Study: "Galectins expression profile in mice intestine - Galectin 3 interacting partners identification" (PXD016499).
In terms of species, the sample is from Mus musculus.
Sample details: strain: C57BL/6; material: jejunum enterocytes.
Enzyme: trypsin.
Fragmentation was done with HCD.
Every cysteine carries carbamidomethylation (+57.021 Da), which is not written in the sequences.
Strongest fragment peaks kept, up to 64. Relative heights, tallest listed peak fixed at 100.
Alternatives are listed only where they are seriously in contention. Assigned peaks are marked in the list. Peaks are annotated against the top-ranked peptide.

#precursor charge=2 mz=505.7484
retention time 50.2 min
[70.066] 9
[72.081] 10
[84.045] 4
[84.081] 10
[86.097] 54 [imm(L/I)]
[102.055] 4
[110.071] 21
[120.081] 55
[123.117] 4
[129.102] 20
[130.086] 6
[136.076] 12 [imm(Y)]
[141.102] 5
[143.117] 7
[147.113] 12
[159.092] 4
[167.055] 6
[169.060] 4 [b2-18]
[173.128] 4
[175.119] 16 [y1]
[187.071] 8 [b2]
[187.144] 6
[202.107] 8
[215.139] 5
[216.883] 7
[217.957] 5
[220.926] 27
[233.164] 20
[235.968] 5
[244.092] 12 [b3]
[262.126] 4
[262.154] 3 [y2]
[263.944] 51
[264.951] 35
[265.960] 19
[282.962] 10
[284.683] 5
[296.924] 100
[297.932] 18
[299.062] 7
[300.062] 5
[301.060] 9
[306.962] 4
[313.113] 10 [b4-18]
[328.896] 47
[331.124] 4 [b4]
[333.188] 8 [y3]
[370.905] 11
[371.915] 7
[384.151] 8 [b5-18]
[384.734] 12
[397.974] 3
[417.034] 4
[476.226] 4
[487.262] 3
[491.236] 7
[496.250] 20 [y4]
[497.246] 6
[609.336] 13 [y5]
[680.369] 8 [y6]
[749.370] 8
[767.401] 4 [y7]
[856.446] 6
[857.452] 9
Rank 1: (fo)-SAGSALYASR, probability 70%; or S(fo)AGSALYASR, probability 15%
These differ only in where the modification sits.